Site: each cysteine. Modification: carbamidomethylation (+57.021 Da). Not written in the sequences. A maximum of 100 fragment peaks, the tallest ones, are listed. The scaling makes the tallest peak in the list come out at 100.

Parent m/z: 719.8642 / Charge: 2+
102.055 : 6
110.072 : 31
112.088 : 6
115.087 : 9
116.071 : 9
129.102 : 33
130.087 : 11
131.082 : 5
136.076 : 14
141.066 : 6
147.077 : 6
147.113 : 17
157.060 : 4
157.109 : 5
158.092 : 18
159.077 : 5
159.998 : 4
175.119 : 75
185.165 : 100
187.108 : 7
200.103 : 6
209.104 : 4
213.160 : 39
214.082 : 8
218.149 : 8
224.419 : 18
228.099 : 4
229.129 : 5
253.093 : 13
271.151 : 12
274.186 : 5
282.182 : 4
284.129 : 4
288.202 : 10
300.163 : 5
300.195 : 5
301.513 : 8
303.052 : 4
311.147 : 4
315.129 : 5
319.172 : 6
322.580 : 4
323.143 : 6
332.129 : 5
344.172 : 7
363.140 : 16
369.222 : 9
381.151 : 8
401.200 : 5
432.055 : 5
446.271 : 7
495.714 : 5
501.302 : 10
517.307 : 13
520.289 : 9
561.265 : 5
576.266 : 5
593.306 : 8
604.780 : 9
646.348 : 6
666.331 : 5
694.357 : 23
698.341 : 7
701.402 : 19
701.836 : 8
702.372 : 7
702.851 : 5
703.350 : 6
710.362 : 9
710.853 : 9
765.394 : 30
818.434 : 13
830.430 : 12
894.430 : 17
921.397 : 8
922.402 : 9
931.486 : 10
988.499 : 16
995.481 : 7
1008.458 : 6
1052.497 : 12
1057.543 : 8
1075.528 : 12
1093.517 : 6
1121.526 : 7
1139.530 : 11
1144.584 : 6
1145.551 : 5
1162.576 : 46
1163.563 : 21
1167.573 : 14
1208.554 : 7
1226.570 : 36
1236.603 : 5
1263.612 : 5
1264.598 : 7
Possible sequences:
1. LVSSGTEATM(+15.99)SAIR (high, 99%)
PTMs: oxidation on M10
Molecular formula: C58H103N17O23S
Precursor mass error: +0.3 ppm
Matched intensity: 45%
Bond coverage: 11 of 13
Observed mass: 1437.714 Da
What each peak is:
y1: 175.119
y2: 288.202
y4: 446.271
y5: 593.306
y6: 694.357
y7: 765.394
y8: 894.430
y9: 995.481
y10: 1052.497
y11: 1139.530
y12: 1226.570
b2: 213.160
b3: 300.195
b13: 1264.598
y1-H2O: 157.109
y1-NH3: 158.092
y8-CH4SO: 830.430
y9-CH4SO: 931.486
y10-CH4SO: 988.499
y11-H2O: 1121.526
y11-H2O²⁺: 561.265
y12-H2O: 1208.554
y12-H2O²⁺: 604.780
b3-H2O: 282.182
a2: 185.165
precursor-H2O²⁺: 710.853
immonium E: 102.055
immonium R-NH3: 112.088

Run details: The sample material stems from Streptomyces peucetius subsp. caesius. Proteolytic enzyme: trypsin. Fragmentation: HCD; instrument: Q Exactive HF.